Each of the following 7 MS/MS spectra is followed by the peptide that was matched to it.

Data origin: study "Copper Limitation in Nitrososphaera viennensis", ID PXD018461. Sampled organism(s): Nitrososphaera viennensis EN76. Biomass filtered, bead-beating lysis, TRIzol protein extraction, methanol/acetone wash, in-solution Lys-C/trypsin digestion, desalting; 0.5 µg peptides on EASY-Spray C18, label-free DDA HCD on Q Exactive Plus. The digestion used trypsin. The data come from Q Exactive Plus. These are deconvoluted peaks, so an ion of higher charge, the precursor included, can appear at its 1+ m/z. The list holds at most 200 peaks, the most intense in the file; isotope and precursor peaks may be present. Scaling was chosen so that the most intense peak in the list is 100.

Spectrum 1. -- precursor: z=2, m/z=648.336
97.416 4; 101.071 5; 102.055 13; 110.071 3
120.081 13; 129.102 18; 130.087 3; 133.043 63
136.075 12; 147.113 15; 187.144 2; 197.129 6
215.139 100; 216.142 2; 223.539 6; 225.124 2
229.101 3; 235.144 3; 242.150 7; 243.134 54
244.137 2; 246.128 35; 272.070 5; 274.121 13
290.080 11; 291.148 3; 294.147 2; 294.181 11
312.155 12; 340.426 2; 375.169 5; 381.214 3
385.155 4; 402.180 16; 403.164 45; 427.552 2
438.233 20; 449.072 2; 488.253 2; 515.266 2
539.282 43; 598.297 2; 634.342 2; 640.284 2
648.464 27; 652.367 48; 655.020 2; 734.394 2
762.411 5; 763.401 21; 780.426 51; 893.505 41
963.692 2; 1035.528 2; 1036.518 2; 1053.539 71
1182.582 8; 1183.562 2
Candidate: LEC[Carbamidomethyl]LQLTGSFK
ID confidence: very strong, 99%
Protein: threonine ammonia-lyase (ilvA, A0A060HEX9)
Order not fixed by the main ion series: none
Matched peaks: 215.139 a2; 1053.539 y9; 133.043 imm C(cam); 243.134 b2; 780.426 y7; 652.367 y6; 403.164 b3; 539.282 y5; 893.505 y8; 246.128 int. C[Carbamidomethyl]L-CO; 763.401 y7-NH3; 438.233 y4; 129.102 y1-H2O; 402.180 int. C[Carbamidomethyl]LQ; 147.113 y1; 120.081 imm F; 274.121 int. C[Carbamidomethyl]L; 102.055 imm E; 294.181 y2; 290.080 int. EC[Carbamidomethyl]; 1182.582 y10; 242.150 int. LQ; 762.411 y7-H2O; 272.070 int. EC[Carbamidomethyl]-H2O; 375.169 a3; 101.071 imm Q; 385.155 b3-H2O; 381.214 y3; 130.087 y1-NH3; 216.142 a2 isotope; 1035.528 y9-H2O; 1036.518 y9-NH3; 515.266 int. C[Carbamidomethyl]LQL; 244.137 b2 isotope; 225.124 b2-H2O

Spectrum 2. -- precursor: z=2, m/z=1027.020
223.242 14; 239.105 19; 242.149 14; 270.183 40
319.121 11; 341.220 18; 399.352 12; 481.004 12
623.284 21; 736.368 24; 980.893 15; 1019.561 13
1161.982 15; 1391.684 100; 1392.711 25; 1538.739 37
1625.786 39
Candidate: VGLASSFGAEDVAIIDMMVK
ID confidence: strong, 90%
Protein: Adenosine 5'-phosphosulfate reductase (NVIE_012560, A0A060HFV9)
Order not fixed by the main ion series: V1-L3, G8-D11, V12-I14, D16-K20
Matched peaks: 1391.684 y13; 270.183 b3; 1625.786 y15; 1538.739 y14; 736.368 y6; 623.284 y5; 341.220 b4; 242.149 int. GLA; 1019.561 y9

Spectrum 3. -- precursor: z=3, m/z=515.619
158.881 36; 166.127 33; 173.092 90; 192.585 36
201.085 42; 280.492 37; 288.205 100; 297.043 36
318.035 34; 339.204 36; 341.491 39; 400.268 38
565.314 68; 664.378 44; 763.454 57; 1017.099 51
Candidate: AESINPAVVVYLNR
ID confidence: strong, 90%
Protein: Putative ATP--cobalamin adenosyltransferase (NVIE_013980, A0A060HJE0)
Order not fixed by the main ion series: A1-E2, S3-V8, Y11-R14
Matched peaks: 173.092 a2; 565.314 y4; 763.454 y6; 664.378 y5; 201.085 b2

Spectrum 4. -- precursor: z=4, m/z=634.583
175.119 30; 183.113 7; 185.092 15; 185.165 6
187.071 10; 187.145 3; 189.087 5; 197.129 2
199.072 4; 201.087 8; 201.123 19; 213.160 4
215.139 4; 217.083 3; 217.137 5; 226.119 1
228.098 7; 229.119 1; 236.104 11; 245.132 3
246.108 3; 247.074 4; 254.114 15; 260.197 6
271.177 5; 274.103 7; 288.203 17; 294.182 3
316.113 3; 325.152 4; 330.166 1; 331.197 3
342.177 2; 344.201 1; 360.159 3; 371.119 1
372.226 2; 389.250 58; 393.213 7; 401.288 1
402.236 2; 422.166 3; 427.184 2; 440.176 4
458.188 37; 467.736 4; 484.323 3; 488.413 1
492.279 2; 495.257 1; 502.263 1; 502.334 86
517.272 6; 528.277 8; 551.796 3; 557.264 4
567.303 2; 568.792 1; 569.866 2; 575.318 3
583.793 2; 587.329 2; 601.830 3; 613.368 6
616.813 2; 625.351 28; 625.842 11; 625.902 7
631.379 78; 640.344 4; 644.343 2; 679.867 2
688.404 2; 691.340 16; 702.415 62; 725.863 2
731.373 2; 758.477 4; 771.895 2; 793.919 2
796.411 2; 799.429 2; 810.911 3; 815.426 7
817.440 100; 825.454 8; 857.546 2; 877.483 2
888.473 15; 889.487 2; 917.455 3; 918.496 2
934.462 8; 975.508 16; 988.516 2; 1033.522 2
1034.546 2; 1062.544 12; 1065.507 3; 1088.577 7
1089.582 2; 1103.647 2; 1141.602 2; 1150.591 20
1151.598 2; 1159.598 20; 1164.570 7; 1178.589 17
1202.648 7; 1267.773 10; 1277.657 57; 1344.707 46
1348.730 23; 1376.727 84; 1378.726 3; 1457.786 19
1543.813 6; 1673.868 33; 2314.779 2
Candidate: LREEYKDMIVVPSSADAELTLR
ID confidence: very strong, 99%
Protein: Putative GTP binding protein (NVIE_006170, A0A060HHK9)
Order not fixed by the main ion series: L1-E4, K6-D7
Matched peaks: 817.440 y7; 502.334 y4; 1376.727 b11; 631.379 y5; 702.415 y6; 389.250 y3; 1277.657 b10; 458.188 int. PSSAD; 175.119 y1; 1348.730 a11; 1150.591 a9; 1159.598 y11; 1178.589 b9; 288.203 y2; 975.508 y9; 691.340 b5; 888.473 y8; 185.092 int. PS; 1062.544 y10; 187.071 int. AD; 528.277 b4; 201.087 int. AE; 934.462 b7; 228.098 int. SSA-H2O; 274.103 int. SAD; 815.426 b14-H2O++; 613.368 y5-H2O; 185.165 int. IV-CO; 271.177 y2-NH3; 217.137 int. MI-CO; 213.160 int. IV; 247.074 int. DM; 215.139 int. LT; 467.736 b7++; 917.455 b16++; 245.132 int. MI; 1065.507 b8; 187.145 int. LT-CO; 246.108 int. SSA; 484.323 y4-H2O; 316.113 int. DAE; 360.159 int. DMI; 1151.598 a9 isotope; 372.226 y3-NH3; 679.867 b11-H2O++; 197.129 int. VP; 799.429 y7-H2O; 344.201 int. MIV

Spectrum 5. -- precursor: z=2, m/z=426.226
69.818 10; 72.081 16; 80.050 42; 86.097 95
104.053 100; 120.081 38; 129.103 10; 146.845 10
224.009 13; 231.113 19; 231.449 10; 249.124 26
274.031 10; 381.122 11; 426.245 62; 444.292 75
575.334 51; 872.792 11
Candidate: EFMGVIR
ID confidence: strong, 90%
Protein: thioredoxin-dependent peroxiredoxin (NVIE_011770, A0A060HJJ0)
Order not fixed by the main ion series: E1-F2, G4-R7
Matched peaks: 104.053 imm M; 86.097 imm L/I; 444.292 y4; 575.334 y5; 120.081 imm F; 249.124 a2; 72.081 imm V

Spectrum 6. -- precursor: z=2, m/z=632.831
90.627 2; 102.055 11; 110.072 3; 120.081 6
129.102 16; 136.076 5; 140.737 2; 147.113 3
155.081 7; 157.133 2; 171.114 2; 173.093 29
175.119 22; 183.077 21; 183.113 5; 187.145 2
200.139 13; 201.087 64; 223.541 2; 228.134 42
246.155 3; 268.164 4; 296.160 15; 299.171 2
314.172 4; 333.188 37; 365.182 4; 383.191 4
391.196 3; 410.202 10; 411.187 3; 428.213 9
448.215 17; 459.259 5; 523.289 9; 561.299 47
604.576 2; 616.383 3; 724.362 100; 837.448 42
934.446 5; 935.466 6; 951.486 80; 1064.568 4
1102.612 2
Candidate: EAINLYLDSAR
ID confidence: very strong, 99%
Protein: CopG family transcriptional regulator (NVIE_002820, A0A060HFW5)
Order not fixed by the main ion series: E1-A2
Matched peaks: 724.362 y6; 951.486 y8; 201.087 b2; 561.299 y5; 837.448 y7; 228.134 int. IN; 333.188 y3; 173.093 a2; 175.119 y1; 183.077 b2-H2O; 448.215 y4; 296.160 b3-H2O; 200.139 int. IN-CO; 102.055 a1; 410.202 b4-H2O; 428.213 b4; 523.289 b5-H2O; 136.076 imm Y; 1064.568 y9; 314.172 b3; 391.196 int. NLY; 411.187 b4-NH3; 246.155 y2; 299.171 int. AIN

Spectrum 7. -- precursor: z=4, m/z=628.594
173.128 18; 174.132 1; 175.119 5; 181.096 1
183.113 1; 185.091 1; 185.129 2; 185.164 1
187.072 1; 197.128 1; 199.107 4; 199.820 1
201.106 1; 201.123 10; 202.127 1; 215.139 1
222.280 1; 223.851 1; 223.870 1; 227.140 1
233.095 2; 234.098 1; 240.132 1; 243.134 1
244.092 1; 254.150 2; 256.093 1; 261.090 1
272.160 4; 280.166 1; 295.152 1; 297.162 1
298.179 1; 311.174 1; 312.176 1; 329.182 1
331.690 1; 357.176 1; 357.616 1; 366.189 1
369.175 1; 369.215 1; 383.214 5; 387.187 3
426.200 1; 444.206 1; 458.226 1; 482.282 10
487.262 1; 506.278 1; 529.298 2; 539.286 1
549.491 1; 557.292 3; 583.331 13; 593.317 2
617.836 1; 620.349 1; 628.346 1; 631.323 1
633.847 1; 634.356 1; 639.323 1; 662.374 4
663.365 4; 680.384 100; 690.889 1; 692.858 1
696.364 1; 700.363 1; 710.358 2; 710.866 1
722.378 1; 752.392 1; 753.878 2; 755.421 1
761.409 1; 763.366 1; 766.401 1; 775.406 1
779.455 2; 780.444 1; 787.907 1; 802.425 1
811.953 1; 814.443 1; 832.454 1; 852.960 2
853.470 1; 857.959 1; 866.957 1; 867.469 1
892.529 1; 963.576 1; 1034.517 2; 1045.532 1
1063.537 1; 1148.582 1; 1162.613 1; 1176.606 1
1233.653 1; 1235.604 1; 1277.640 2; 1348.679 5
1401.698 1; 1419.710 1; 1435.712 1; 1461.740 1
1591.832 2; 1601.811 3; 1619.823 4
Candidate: SLADGIKFSDKDASIALVPTVAHR
ID confidence: very strong, 99%
Protein: 2,3-bisphosphoglycerate-independent phosphoglycerate mutase (apgM, A0A060HI05)
Order not fixed by the main ion series: S1-L2, K7-F8, S9-D10
Matched peaks: 680.384 y6; 173.128 a2; 583.331 y5; 482.282 y4; 201.123 b2; 175.119 y1; 383.214 y3; 1348.679 b13; 272.160 b3; 1619.823 b16; 662.374 y6-H2O; 199.107 int. PT; 557.292 b6; 1601.811 b16-H2O; 387.187 b4; 779.455 y7; 529.298 a6; 1591.832 a16; 1034.517 b10; 185.129 int. LA; 254.150 b3-H2O; 1277.640 b12; 426.200 b5-H2O; 892.529 y8; 832.454 b8; 1435.712 b14; 174.132 a2 isotope; 181.096 int. PT-H2O; 312.176 y2; 963.576 y9; 187.072 int. AD; 866.957 b17++; 539.286 b6-H2O; 444.206 b5; 331.690 y6-H2O++; 357.176 int. LADG; 295.152 y2-NH3; 366.189 y3-NH3; 1162.613 b11; 202.127 b2 isotope; 857.959 b17-H2O++; 639.323 b12++; 814.443 b8-H2O; 369.215 int. PTVA; 183.113 b2-H2O; 369.175 b4-H2O; 244.092 int. ADG; 197.128 int. VP